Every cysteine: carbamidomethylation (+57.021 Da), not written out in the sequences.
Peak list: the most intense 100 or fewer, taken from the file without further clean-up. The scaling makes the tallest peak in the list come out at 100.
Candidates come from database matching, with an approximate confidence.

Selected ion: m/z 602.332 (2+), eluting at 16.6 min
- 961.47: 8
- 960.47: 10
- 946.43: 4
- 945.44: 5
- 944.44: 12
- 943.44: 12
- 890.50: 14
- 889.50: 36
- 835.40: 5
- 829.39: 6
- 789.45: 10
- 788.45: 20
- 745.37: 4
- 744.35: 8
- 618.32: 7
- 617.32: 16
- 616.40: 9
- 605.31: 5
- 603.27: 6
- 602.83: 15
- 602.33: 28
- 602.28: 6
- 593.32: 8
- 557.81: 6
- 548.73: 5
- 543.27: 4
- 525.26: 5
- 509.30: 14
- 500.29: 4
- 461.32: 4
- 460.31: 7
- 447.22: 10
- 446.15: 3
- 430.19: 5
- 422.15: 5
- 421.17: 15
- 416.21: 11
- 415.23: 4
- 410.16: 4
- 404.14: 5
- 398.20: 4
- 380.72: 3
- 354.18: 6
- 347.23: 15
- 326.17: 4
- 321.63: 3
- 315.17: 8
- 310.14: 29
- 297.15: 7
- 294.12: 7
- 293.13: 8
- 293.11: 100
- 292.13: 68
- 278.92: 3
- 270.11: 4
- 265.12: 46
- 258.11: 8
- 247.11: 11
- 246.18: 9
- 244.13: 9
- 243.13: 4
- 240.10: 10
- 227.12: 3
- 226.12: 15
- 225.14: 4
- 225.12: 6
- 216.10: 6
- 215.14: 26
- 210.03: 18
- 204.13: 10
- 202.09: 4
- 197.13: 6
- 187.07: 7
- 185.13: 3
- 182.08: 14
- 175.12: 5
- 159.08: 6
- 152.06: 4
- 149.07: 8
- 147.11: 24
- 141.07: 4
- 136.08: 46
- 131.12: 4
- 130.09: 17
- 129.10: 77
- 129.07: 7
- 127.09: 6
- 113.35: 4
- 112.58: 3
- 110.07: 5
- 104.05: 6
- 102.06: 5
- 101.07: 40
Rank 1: ADKTGDGVITVK
P(correct): 99%
Elemental formula: C51H90N14O19
Calculated monoisotopic mass: 1202.6507 Da
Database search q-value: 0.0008
Fragment annotation:
mz,ion
147.11,y(1)
246.18,y(2)
347.23,y(3)
460.31,y(4)
616.40,y(6)
788.45,y(8)
889.50,y(9)
509.30,y(10) 2+
187.07,b(2)
315.17,b(3)
416.21,b(4)
744.35,b(8)
129.10,y(1)-H2O
130.09,y(1)-NH3
500.29,y(10)-H2O 2+
557.81,y(11)-H2O 2+
297.15,b(3)-H2O
398.20,b(4)-H2O
159.08,a(2)
593.32,prec-H2O 2+
602.33,prec 2+
461.32,y(4) iso1
602.83,prec 2+ iso1
789.45,y(8) iso1
890.50,y(9) iso1

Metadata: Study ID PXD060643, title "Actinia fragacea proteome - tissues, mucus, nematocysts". Origin (species): Actinia fragacea. The sample: extract: SDT buffer protein extract, trypsin digest. Enzyme used for proteolysis: trypsin. MS used: Q Exactive HF.